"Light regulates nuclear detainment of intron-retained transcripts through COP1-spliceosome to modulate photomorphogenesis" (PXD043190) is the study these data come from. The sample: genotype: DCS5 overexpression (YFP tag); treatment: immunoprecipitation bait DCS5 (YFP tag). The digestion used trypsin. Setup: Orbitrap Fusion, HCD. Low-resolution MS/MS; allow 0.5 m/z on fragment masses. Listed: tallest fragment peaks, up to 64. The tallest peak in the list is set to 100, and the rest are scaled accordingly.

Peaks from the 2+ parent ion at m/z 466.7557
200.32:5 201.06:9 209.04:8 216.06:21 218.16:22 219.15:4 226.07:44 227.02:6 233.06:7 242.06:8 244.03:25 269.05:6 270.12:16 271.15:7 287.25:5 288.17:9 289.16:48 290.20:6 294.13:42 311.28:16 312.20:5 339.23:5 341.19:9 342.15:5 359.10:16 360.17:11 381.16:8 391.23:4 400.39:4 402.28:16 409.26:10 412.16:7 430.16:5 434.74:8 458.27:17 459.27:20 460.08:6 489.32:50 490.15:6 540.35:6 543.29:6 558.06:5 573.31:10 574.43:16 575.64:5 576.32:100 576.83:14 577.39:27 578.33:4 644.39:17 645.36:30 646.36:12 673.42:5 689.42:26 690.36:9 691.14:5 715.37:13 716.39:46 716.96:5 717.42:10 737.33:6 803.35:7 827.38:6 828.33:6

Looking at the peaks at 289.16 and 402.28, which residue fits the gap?
The spacing of 113.12 matches leucine or isoleucine (L/I), whose residue mass is 113.08.

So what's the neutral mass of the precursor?
Take the m/z, subtract 1.00728, multiply what remains by 2, and you get 931.497 Da.

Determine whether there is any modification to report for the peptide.
Negative.

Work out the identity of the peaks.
[(216.06, "a2"), (218.16, "y2"), (226.07, "b2-H2O"), (244.03, "b2"), (289.16, "y3"), (339.23, "b3-H2O"), (402.28, "y4"), (489.32, "y5"), (490.15, "y5 isotope"), (576.32, "y6"), (644.39, "b6"), (689.42, "y7"), (690.36, "y7 isotope"), (715.37, "b7")]

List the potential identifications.
ENISSIAAK
Conf.: 99%

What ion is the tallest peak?
m/z 576.32 is y6: the last 6 residues (SSIAAK), charge 1+.

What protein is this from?
Lon N-terminal domain-containing protein (At1g35340, A0A654EGZ9), residues 299 to 307 (other genes whose proteins hold it: 3).

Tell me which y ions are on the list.
y2, y3, y4, y5, y6 and y7.

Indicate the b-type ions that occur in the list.
b2, b6 and b7.